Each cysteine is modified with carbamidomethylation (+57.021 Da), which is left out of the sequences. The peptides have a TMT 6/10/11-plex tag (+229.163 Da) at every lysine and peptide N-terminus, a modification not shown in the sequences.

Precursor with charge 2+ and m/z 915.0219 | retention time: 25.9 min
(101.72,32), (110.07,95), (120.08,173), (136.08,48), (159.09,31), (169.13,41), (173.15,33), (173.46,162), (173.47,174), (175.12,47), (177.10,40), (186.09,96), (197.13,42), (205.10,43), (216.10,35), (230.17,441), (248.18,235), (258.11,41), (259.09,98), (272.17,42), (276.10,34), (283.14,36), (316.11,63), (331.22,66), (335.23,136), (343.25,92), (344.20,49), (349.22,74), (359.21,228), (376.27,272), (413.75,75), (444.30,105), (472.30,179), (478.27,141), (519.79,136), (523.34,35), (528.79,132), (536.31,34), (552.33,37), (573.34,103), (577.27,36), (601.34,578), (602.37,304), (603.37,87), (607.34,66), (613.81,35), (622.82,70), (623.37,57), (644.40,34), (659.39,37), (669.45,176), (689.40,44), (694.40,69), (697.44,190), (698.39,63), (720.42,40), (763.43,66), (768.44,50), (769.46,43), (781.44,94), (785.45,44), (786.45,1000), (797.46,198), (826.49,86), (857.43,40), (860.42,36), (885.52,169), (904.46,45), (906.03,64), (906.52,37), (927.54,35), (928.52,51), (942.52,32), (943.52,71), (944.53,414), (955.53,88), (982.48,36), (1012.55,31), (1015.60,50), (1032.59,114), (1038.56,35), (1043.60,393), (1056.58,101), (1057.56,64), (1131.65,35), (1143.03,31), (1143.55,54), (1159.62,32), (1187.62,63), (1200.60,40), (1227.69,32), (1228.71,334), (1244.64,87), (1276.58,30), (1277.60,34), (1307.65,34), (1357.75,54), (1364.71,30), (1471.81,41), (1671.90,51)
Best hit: EIEPVFVPSPEK
Reliability: high, 99%
Mods: only the fixed ones | Elemental formula: C80[13C]8H139N15[15N]2O24 | Error: -5.2 ppm | Matched intensity: 54% | Bonds covered: 10 of 11 | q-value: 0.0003 | Protein match: Protein kinase domain-containing protein (CTHT_0041300, G0SA79) | Protein positions: 287-298 | Organism: Chaetomium thermophilum | Neutral mass: 1828.029 Da | Order not fixed by the main ion series: P10-E11
What each peak is: y1 = 376.27; y3 = 602.37; y4 = 689.40; y5 = 786.45; y6 = 885.52; y7 = 1032.59; y8 = 1131.65; y9 = 1228.71; y10 = 1357.75; b1 = 359.21; b2 = 472.30; b3 = 601.34; b4 = 698.39; b5 = 797.46; b6 = 944.53; b7 = 1043.60; y5-H2O = 768.44; a1 = 331.22; a2 = 444.30; a3 = 573.34; a5 = 769.46; a7 = 1015.60; PV-CO internal = 169.13; PV internal = 197.13; PVF internal = 344.20; F immonium = 120.08; tag ion = 230.17

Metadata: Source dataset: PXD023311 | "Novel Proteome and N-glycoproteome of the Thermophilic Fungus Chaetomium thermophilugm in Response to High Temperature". The sample analysed here came from Thermochaetoides thermophila. Recorded for this sample: strain: CGMCC 3.17990; material: mycelium; medium: CCM medium; time: 3 days growth; temperature: 30, 50 and 55 °C mixed in one TMT set; fraction: 13. Digestion protease: trypsin. The fragmentation method was HCD, and the measurements were made on Q Exactive Plus.